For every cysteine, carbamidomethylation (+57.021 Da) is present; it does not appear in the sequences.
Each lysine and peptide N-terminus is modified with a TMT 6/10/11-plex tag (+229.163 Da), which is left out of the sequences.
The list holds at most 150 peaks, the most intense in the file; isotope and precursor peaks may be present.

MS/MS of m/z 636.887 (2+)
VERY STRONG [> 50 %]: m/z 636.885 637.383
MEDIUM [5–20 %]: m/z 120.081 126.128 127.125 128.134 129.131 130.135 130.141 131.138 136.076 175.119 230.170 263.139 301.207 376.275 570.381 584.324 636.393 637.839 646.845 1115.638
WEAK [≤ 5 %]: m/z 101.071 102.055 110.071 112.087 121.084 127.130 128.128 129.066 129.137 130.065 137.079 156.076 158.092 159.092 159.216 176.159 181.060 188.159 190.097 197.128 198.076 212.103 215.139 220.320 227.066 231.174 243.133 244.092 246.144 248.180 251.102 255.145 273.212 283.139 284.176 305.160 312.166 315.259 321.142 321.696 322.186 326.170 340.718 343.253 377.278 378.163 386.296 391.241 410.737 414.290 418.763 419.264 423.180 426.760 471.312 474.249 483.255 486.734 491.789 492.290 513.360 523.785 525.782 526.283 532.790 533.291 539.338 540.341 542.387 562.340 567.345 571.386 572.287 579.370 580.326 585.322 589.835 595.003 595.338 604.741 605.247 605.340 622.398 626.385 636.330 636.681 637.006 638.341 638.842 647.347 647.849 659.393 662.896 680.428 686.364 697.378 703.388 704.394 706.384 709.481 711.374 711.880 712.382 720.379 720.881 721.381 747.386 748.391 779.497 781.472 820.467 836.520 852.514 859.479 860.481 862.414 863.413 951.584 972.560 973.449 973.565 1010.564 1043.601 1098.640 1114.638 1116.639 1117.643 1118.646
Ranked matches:
* ALGVPNAVFR 99%
Formula: C56[13C]4H98N15[15N]O14; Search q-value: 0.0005; Neutral mass: 1271.759 Da
Peak identities: 112.087: imm R-NH3, 120.081: imm F, 121.084: imm F 13C, 126.128: reporter, 127.125: reporter, 127.130: reporter, 128.128: reporter, 128.134: reporter, 129.131: reporter, 129.137: reporter, 130.135: reporter, 130.141: reporter, 131.138: reporter, 158.092: y1-NH3, 175.119: y1, 230.170: intact tag, 231.174: intact tag 13C, 273.212: a1, 283.139: int. PNA, 301.207: b1, 305.160: y2-NH3, 322.186: y2, 386.296: a2, 414.290: b2, 471.312: b3, 542.387: a4, 570.381: b4, 571.386: b4 13C, 636.885: prec 2+, 637.383: prec 2+ 13C, 686.364: y6-NH3, 703.388: y6, 704.394: y6 13C, 781.472: b6, 852.514: b7, 859.479: y8, 860.481: y8 13C, 951.584: b8, 972.560: y9, 973.565: y9 13C, 1098.640: b9

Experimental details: This sample is of Oceanidesulfovibrio marinus origin. Experimental condition: run type: fraction series; strain: CS1; material: cells. Digest: trypsin. Peptides were fragmented with HCD and the spectra were recorded on Q Exactive Plus.